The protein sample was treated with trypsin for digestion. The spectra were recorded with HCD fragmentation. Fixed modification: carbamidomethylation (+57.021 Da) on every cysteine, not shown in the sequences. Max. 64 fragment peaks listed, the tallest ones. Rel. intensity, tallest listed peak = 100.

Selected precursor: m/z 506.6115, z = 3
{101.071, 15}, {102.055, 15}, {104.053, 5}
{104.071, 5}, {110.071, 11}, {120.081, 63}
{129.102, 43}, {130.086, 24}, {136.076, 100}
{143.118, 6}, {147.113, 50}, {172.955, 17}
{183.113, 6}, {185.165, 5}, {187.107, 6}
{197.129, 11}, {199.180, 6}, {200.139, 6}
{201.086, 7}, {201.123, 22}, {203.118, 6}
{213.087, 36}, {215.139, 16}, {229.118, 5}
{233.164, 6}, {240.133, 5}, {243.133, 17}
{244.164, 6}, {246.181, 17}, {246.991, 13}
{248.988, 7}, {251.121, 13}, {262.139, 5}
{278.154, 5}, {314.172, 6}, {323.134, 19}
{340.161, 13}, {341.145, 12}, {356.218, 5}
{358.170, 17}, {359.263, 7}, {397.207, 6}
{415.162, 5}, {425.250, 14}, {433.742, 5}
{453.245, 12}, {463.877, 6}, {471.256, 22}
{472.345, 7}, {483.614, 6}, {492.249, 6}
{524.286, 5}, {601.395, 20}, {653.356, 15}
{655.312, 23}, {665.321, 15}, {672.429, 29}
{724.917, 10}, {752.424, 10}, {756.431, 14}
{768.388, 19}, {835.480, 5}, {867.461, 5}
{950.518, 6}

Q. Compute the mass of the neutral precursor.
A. (m/z − 1.00728) × 3 = 1516.813 Da.

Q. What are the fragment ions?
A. Imm-Y = 136.076, y1 = 147.113, y1-H2O = 129.102, b2-NH3 = 213.087, y6 = 672.429, y1-NH3 = 130.086, b4 = 471.256, y5 = 601.395, y2 = 246.181, internal EL = 243.133, b3 = 358.170, internal EL-CO = 215.139, a1 = 101.071, Imm-E = 102.055, b6-H2O = 665.321, b3-H2O = 340.161, b4-H2O = 453.245, b3-NH3 = 341.145, y3 = 359.263, y4 = 472.345, internal AE = 201.086, internal AEL = 314.172, y8 = 950.518, y9++ = 524.286, y7 = 835.480, internal ELI = 356.218

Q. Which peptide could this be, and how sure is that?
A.
#1 QTQIPDYAELIVK [0.99]

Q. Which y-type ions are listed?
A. y1, y2, y3, y4, y5, y6, y7, y8 and y9.

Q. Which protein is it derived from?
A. Neurofibromin (NF1, P21359), residues 2721 to 2733.

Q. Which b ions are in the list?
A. b3 and b4.

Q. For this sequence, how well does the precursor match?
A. m/z calculated: 506.6118. Resulting error: -0.7 ppm.